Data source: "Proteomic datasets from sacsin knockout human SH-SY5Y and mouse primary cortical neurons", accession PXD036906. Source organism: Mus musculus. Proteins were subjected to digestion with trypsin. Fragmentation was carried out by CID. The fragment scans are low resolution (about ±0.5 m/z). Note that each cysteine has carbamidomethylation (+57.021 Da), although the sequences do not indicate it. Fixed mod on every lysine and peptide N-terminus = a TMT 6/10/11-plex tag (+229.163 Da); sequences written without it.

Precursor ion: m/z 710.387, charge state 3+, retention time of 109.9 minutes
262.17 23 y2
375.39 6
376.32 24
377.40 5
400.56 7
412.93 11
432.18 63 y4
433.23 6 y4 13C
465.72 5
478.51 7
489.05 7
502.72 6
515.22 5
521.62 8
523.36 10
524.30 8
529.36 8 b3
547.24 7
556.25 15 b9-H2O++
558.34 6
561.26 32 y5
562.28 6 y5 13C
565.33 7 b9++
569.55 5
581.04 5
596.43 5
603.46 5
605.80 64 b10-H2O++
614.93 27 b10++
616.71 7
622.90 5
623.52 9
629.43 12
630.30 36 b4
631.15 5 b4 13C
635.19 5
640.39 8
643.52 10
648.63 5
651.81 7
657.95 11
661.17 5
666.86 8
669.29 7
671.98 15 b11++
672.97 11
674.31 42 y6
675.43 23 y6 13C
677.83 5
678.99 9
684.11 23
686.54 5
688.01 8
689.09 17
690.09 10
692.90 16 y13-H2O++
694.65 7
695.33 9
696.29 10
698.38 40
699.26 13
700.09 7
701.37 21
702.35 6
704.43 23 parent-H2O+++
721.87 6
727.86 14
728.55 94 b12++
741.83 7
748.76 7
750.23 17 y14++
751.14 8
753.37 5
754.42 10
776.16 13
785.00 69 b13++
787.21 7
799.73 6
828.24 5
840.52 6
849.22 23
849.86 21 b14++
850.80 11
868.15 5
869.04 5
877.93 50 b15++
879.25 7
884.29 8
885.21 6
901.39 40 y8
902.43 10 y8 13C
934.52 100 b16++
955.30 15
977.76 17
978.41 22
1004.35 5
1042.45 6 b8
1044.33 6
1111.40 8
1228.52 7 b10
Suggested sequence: AVETPPMSSVNLLEGLSR, almost certain
Mods: only the fixed ones; Explained intensity: 55%; Protein match: GTPase-activating protein and VPS9 domain-containing protein 1 (Gapvd1, Q6PAR5); Residues whose order the peaks leave open: A1-E3, P5-S8, S17-R18